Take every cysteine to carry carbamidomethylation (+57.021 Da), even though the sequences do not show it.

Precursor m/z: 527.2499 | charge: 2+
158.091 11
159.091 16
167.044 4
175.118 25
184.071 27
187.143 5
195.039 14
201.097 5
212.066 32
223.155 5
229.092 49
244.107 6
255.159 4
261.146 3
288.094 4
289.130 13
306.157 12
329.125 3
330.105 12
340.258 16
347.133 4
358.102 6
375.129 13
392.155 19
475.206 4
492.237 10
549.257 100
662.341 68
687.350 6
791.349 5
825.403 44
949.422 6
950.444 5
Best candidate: NNYLGWMR
Confidence in the match: confident, 99%
Molecular formula: C47H68N14O12S; Backbone bonds with an ion: 6 of 7; Neutral mass: 1052.485 Da; Order not fixed by the main ion series: none
Annotated peaks:
* 158.09 = y1-NH3
* 159.09 = imm. W
* 175.12 = y1
* 201.10 = a2
* 212.07 = b2-NH3
* 229.09 = b2
* 244.11 = internal GW
* 289.13 = y2-NH3
* 306.16 = y2
* 375.13 = b3-NH3
* 392.16 = b3
* 475.21 = y3-NH3
* 492.24 = y3
* 549.26 = y4
* 662.34 = y5
* 825.40 = y6

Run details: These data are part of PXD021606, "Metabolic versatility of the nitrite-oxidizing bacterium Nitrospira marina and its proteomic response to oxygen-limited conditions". The sample is from Nitrospira marina Nb-295. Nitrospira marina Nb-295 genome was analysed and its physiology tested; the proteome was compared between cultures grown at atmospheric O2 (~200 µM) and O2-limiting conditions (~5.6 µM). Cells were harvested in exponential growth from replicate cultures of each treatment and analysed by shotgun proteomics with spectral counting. Sample details: strain: Nb-295; material: cells. Protease for the digest: trypsin. The mass spectrometer used for acquisition was Q Exactive.